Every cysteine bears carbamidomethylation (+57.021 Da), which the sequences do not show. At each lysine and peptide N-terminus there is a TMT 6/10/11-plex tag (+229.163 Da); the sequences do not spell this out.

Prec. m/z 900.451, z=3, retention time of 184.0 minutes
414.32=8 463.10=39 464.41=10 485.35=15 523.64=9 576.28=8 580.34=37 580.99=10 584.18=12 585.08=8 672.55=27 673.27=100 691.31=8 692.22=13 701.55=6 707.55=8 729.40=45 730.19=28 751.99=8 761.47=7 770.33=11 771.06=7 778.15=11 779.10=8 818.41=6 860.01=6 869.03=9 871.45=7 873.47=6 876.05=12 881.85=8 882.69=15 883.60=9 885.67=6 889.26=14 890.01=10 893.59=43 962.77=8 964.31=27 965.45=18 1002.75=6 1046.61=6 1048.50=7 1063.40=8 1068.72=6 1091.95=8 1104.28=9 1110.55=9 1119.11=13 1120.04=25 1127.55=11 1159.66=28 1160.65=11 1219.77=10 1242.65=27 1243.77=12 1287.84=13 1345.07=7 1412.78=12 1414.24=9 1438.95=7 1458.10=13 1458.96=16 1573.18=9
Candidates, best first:
- LAAVWEFIQGIDYADSDICQR (confidence 99%)
Mods: only the fixed ones | Calculated mass: 2698.3264 Da | Matched intensity: 56% | Protein match: Alpha-galactosidase (PAPYR_53, A0ABQ8V192) | Observed mass: 2698.331 Da
Annotation: 673.27 = b10^2+; 729.40 = b11^2+; 893.59 = y7; 463.10 = y3; 580.34 = b8^2+; 1159.66 = b8; 1242.65 = y10; 964.31 = y8; 485.35 = b3; 1287.84 = b9; 1119.11 = b18^2+; 1458.10 = b11; 1243.77 = y10 M+1; 1412.78 = y12; 1127.55 = y9; 778.15 = b12-18^2+ or y6; 1160.65 = b8 M+1; 1110.55 = y9-17 or b18-18^2+; 576.28 = y4; 414.32 = b2; 691.31 = y5; 761.47 = y6-17; 1345.07 = b10; 771.06 = y13^2+; 818.41 = y14-18^2+; 1046.61 = b7

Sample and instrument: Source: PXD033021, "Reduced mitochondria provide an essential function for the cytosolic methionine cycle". Sample from Paratrimastix pyriformis. Conditions of this sample: material: cells; tmt channels: differential centrifugation subcellular fractions (LOPIT). Protease for the digest: trypsin. Spectra from Orbitrap Fusion, fragmentation method CID. Expect fragment mass errors of up to 0.5 m/z.